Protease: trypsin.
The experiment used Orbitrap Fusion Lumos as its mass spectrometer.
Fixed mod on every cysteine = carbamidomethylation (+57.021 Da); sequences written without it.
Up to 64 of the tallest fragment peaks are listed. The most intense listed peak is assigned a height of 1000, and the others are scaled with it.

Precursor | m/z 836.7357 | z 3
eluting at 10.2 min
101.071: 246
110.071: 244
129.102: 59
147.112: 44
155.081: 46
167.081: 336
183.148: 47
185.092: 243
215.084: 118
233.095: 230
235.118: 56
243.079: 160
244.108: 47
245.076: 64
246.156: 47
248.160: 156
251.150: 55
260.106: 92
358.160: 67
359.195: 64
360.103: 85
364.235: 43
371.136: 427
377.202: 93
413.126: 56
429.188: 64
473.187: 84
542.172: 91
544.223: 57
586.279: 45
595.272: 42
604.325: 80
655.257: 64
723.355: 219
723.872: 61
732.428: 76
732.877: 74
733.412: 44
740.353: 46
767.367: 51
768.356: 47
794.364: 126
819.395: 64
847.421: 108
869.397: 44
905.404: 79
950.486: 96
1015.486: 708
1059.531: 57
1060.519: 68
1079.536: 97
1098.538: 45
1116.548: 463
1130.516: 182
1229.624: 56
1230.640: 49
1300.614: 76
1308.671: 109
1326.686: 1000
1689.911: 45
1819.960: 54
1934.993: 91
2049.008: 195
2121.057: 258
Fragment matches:
  147.112 y1
  248.160 y2
  377.202 y3
  604.325 y5
  732.428 y6
  1059.531 y9
  1116.548 y10
  1229.624 y11
  1326.686 y12
  1689.911 y15
  2049.008 y18
  1060.519 y19 2+
  129.102 y1-H2O
  359.195 y3-H2O
  1098.538 y10-H2O
  1308.671 y12-H2O
  243.079 b2-H2O
  371.136 b3-H2O
  233.095 a2
  155.081 int GP
  235.118 int HP
  245.076 int DE
  251.150 int LH
  260.106 int MQ
  358.160 int DEL
  360.103 int DDE
  364.235 int LLH
  473.187 int DDEL
  595.272 int PLGPDD
  101.071 imm(Q)
  110.071 imm(H)
Ranking:
- EMQADDELLHPLGPDDKNIETK | 0.99
Chemical formula: C106H170N28O40S
Monoisotopic mass: 2507.1850 Da
Mass error: +0.1 ppm
Share of listed intensity explained: 55%
Bonds covered: 12 of 21
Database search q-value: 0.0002
Order not fixed by the main ion series: E1-Q3, D5-E7, L8-H10, P14-D16, N18-I19